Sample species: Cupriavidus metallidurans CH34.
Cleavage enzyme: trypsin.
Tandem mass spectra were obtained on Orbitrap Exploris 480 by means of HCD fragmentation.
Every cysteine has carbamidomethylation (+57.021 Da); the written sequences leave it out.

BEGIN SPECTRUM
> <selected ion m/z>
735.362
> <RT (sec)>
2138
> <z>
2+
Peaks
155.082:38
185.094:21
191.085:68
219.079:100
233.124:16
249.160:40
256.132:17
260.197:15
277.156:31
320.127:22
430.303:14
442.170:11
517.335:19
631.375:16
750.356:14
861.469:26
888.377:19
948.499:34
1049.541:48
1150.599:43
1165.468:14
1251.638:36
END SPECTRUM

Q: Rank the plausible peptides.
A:
1. M(+15.99)ATTTSTENSGLLK	99%

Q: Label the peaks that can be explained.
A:
219.079: b2
191.085: a2
1049.541: y10
1150.599: y11
155.082: b2-CH4SO
1251.638: y12
948.499: y9
861.469: y8
320.127: b3
517.335: y5
256.132: b3-CH4SO
631.375: y6
260.197: y2
430.303: y4

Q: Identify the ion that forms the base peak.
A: The peak at m/z 219.079 comes from b2, that is, the first 2 residues (MA), charge 1+.

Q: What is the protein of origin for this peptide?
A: ABC-type tungstate transport system, permease component (Rmet_0895, Q1LPZ5), residues 42 to 55.

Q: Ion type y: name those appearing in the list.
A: y2, y4, y5, y6, y8, y9, y10, y11 and y12.